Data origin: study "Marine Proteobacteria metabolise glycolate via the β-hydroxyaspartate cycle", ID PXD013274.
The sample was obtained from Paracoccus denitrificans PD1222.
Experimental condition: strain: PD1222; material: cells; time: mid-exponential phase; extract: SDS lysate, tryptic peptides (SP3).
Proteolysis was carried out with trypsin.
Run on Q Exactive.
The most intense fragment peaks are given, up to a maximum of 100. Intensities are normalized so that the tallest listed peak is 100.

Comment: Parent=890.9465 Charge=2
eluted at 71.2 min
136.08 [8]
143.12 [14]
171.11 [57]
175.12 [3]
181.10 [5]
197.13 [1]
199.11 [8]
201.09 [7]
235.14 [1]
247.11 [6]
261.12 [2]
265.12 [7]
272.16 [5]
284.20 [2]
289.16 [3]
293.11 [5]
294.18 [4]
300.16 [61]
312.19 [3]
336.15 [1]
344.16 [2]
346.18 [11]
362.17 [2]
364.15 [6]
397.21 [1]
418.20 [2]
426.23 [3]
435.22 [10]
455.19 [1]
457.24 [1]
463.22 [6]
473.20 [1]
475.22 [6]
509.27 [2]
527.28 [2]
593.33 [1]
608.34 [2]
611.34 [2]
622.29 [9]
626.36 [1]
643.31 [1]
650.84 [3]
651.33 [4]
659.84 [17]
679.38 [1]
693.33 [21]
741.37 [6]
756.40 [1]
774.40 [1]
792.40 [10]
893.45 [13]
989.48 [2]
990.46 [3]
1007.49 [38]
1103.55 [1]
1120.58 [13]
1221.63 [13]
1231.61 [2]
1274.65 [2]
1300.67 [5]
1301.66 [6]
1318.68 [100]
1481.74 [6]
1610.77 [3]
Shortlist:
1. VAEYPTINTVAFEGNR (very strong)
Elemental formula: C79H121N21O26 | Theoretical neutral mass: 1779.8792 Da | Bond coverage: 13 of 15 | Species: Paracoccus denitrificans | Precursor neutral mass: 1779.878 Da | Order taken from the database: V1-A2, G14-N15
Peak annotations: 136.08 immonium Y; 143.12 a(2); 171.11 b(2); 175.12 y(1); 181.10 int(PT-H2O); 199.11 int(PT); 201.09 int(AE); 261.12 int(YP); 265.12 int(EY-CO); 272.16 a(3); 293.11 int(EY); 294.18 int(PTI-H2O); 300.16 b(3); 312.19 int(PTI); 344.16 int(YPT-H2O); 346.18 y(3); 362.17 int(YPT); 364.15 int(AEY); 426.23 int(PTIN); 435.22 a(4); 463.22 b(4); 475.22 y(4); 527.28 int(PTINT); 622.29 y(5); 643.31 b(6)-H2O; 650.84 y(12)-H2O++; 651.33 y(12)-NH3++; 659.84 y(12)++; 693.33 y(6); 741.37 y(13)++; 756.40 b(7)-H2O; 774.40 b(7); 792.40 y(7); 893.45 y(8); 990.46 y(9)-NH3; 1007.49 y(9); 1103.55 y(10)-NH3; 1120.58 y(10); 1221.63 y(11); 1300.67 y(12)-H2O; 1301.66 y(12)-NH3; 1318.68 y(12); 1481.74 y(13); 1610.77 y(14)